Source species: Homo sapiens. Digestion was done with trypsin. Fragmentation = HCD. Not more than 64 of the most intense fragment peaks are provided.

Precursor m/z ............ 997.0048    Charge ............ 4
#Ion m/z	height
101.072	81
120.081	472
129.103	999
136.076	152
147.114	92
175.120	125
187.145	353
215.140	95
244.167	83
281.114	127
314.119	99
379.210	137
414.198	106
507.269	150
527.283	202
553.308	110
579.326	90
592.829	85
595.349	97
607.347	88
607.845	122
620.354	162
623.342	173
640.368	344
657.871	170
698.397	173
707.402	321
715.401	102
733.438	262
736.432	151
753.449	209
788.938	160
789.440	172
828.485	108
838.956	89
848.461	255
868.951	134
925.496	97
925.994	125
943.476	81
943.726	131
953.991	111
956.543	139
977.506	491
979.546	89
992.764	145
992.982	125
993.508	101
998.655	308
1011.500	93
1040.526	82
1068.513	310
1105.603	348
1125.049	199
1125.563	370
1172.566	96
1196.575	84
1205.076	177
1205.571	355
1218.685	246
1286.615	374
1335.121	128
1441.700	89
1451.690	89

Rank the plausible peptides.
1. TLKKEDIQKETVYC[Carbamidomethyl]LNDDDETEVLKEDIIQGFR	99%

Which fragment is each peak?
977.506 is y(8), 120.081 is F immonium, 1286.615 is y(21)^2, 1205.571 is y(20)^2 isotope, 187.145 is a(2), 1105.603 is y(9), 707.402 is b(12)^2, 1068.513 is y(18)^2, 733.438 is y(6), 848.461 is y(7), 1218.685 is y(10), 1125.049 is y(19)^2, 1205.076 is y(20)^2, 698.397 is b(12)-H2O^2, 789.440 is b(13)^2 isotope, 657.871 is b(11)^2, 620.354 is y(5), 788.938 is b(13)^2, 136.076 is Y immonium, 507.269 is y(4), 956.543 is b(8), 379.210 is y(3), 868.951 is b(14)^2, 943.726 is y(31)^4 isotope, 925.994 is b(15)^2 isotope, 175.120 is y(1), 607.845 is b(10)^2 isotope, 953.991 is y(16)^2, 553.308 is y(9)^2, 828.485 is b(7), 715.401 is b(6), 925.496 is b(15)^2, 215.140 is b(2), 1011.500 is y(17)^2, 838.956 is y(14)^2, 607.347 is b(10)^2, 1196.575 is y(20)-NH3^2, 101.072 is Q immonium, 943.476 is y(31)^4